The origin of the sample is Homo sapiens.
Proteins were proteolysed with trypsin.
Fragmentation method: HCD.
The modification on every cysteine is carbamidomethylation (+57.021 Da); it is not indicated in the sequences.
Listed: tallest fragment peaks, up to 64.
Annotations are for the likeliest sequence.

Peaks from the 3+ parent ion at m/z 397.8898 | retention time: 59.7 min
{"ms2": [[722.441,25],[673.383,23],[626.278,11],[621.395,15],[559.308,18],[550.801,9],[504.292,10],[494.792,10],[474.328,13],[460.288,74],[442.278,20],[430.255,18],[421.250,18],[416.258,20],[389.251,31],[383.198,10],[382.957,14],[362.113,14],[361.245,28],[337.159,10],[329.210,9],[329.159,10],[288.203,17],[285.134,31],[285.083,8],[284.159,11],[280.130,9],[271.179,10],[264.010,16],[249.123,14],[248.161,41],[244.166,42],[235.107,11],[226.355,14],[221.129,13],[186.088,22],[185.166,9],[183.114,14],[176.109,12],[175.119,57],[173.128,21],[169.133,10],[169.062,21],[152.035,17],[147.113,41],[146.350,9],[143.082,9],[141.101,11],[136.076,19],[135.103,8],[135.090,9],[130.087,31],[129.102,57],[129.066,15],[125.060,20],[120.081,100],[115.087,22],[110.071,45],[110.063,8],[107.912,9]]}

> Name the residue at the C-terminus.
K (lysine).

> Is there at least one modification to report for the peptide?
Modifications to report: none.

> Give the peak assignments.
ion	m/z
y1	147.11
y2	248.16
y3	361.25
y4	474.33
y5	621.40
y6	722.44
y7++	430.26
b2	186.09
y1-H2O	129.10
y1-NH3	130.09
y7-H2O++	421.25
y9-NH3++	559.31
b2-NH3	169.06
imm H	110.07
imm F	120.08

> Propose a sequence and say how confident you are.
GQFHTFLLTK
Probability: 99%

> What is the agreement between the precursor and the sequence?
The theoretical m/z is 397.8889, which gives an error of +2.3 ppm.

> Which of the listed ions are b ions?
b2.